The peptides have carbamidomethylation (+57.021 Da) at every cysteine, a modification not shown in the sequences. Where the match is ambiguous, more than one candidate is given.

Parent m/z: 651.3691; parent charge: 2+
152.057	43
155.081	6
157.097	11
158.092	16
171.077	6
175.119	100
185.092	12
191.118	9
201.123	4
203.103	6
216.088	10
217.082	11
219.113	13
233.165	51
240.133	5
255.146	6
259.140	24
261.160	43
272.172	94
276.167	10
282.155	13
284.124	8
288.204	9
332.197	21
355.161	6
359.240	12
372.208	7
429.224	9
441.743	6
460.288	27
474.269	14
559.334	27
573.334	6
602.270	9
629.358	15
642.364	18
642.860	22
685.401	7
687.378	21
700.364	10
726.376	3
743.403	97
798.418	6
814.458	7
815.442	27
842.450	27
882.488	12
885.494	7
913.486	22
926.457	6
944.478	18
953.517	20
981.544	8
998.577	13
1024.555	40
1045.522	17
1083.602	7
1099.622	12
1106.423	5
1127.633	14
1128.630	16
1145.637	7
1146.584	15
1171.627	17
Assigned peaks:
155.081,int. PG
158.092,y1-NH3
175.119,y1
191.118,int. FA-CO
219.113,int. FA
233.165,a2
259.140,y2-NH3
261.160,b2
276.167,y2
284.124,int. PGE
332.197,b3
355.161,int. PGEA
372.208,y7 2+
441.743,y8-NH3 2+
460.288,y4
559.334,b5
642.364,precursor-H2O 2+
642.860,precursor-NH3 2+
726.376,y7-NH3
743.403,y7
814.458,a8
842.450,b8
882.488,y8-NH3
885.494,a9
913.486,b9
953.517,y9-NH3
1024.555,y10-NH3
1099.622,a11
1127.633,b11
1128.630,b11 13C
1171.627,y11-NH3
Interpretation: IFAARPGEAITR [confident]
Mods: none | Theoretical neutral mass: 1300.7252 Da | Precursor error: -1.2 ppm | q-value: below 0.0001 | Neutral mass: 1300.724 Da

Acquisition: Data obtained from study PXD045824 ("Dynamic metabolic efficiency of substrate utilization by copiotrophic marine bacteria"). The study covers Alteromonas macleodii and Ruegeria pomeroyi DSS-3. Sample conditions: strain: DSS-3; material: cells; medium: glucose + acetate. Proteins were cut into peptides with trypsin. The instrument in this experiment was Orbitrap Fusion.